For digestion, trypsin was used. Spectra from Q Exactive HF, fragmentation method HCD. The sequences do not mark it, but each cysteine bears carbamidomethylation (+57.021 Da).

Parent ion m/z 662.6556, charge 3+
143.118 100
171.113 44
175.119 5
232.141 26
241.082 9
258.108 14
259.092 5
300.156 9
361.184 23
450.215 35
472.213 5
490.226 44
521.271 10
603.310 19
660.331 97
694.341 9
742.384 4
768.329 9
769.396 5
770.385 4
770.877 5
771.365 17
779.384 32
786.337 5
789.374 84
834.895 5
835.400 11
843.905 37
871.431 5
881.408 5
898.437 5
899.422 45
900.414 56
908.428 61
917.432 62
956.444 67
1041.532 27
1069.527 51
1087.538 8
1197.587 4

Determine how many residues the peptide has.
Residue count: 18.

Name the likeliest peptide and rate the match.
GLEEGRQEGIQEGLEEGR (prob. 99%)

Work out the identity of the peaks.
{"143.118": "a2", "171.113": "b2", "175.119": "y1", "232.141": "y2", "241.082": "internal-EE-H2O", "258.108": "internal-QE", "259.092": "internal-EE", "300.156": "b3", "361.184": "y3", "450.215": "b8 2+", "472.213": "y4-H2O", "490.226": "y4", "603.310": "y5", "660.331": "y6", "742.384": "a7", "770.385": "b7", "770.877": "y14-NH3 2+", "771.365": "y7-H2O", "779.384": "y14 2+", "789.374": "y7", "834.895": "y15-H2O 2+", "835.400": "y15-NH3 2+", "843.905": "y15 2+", "871.431": "a8", "881.408": "b8-H2O", "899.422": "b8", "900.414": "y8-NH3", "908.428": "y16 2+", "917.432": "y8", "956.444": "b9", "1041.532": "a10", "1069.527": "b10", "1087.538": "y10", "1197.587": "b11"}